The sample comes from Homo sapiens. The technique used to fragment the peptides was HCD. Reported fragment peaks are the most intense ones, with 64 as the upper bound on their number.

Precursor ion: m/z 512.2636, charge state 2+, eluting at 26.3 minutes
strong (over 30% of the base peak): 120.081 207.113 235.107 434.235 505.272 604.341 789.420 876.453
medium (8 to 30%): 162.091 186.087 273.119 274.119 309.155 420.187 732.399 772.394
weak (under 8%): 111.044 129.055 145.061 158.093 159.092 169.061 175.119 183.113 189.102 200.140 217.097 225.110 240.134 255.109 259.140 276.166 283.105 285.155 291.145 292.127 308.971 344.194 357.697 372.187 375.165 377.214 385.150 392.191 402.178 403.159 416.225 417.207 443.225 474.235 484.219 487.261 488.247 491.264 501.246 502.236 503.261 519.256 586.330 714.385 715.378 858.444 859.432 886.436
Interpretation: FSGQVAGTTR
How sure: 99%
Alternative assignments: nothing close
Error: -1.8 ppm
Backbone bonds with an ion: 9 of 9
Protein's organism: Homo sapiens
Observed mass: 1022.513 Da
Order taken from the database: none
Annotated peaks: 120.081 = Imm-F, 145.061 = int. SG, 158.093 = y1-NH3, 175.119 = y1, 186.087 = int. GQ, 207.113 = a2, 217.097 = b2-H2O, 235.107 = b2, 255.109 = int. SGQ-H2O, 259.140 = y2-NH3, 273.119 = int. SGQ, 274.119 = b3-H2O, 276.166 = y2, 285.155 = int. GQV, 292.127 = b3, 357.697 = y7-H2O++, 372.187 = int. SGQV, 377.214 = y3, 392.191 = a4, 402.178 = b4-H2O, 403.159 = b4-NH3, 416.225 = y4-H2O, 417.207 = y4-NH3, 420.187 = b4, 434.235 = y4, 487.261 = y5-H2O, 488.247 = y5-NH3, 491.264 = a5, 501.246 = b5-H2O, 503.261 = p-H2O++, 505.272 = y5, 519.256 = b5, 586.330 = y6-H2O, 604.341 = y6, 714.385 = y7-H2O, 715.378 = y7-NH3, 732.399 = y7, 772.394 = y8-NH3, 789.420 = y8, 858.444 = y9-H2O, 859.432 = y9-NH3, 876.453 = y9